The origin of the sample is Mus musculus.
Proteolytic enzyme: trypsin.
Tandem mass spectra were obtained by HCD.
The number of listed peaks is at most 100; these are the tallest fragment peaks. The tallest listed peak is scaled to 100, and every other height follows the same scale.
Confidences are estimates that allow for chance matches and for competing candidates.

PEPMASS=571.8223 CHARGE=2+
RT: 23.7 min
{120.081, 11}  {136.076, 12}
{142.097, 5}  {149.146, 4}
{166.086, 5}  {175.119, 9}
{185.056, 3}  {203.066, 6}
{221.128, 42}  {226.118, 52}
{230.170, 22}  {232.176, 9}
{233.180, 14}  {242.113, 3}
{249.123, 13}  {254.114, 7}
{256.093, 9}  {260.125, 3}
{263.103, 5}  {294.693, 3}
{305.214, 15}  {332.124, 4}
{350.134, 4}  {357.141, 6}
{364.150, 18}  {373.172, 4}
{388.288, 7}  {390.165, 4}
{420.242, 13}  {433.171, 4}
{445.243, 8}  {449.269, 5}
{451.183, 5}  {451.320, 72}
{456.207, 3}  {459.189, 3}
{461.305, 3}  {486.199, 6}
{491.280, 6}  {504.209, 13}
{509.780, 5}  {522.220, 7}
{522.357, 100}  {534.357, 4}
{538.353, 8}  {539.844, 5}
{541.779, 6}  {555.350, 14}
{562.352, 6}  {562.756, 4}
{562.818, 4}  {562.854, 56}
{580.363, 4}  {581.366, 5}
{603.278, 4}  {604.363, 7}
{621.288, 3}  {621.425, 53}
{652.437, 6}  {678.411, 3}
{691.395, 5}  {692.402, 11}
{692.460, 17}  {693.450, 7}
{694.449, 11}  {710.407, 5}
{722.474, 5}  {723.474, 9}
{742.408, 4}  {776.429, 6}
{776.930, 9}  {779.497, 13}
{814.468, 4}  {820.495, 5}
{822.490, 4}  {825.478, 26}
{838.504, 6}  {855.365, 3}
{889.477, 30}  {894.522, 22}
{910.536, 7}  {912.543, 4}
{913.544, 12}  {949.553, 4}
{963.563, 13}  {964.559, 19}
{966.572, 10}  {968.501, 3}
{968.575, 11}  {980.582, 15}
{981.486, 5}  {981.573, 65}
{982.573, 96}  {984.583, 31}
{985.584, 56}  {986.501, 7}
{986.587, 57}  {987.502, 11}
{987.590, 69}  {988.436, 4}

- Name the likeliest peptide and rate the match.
  * TFDSAVAK(tmtpro)	near certain, 99%

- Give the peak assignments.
  m/z 522.357: y2+
m/z 451.320: y1+
m/z 621.425: y3+
m/z 221.128: a2+
m/z 894.522: y6+
m/z 364.150: b3+
m/z 692.460: y4+
m/z 305.214: whole tag
m/z 249.123: b2+
m/z 504.209: b5-H2O+
m/z 779.497: y5+
m/z 120.081: imm F
m/z 522.220: b5+
m/z 451.183: b4+
m/z 603.278: b6-H2O+
m/z 332.124: int. FDS-H2O
m/z 433.171: b4-H2O+
m/z 373.172: int. DSAV
m/z 350.134: int. FDS
m/z 562.818: precursor-H2O++
m/z 621.288: b6+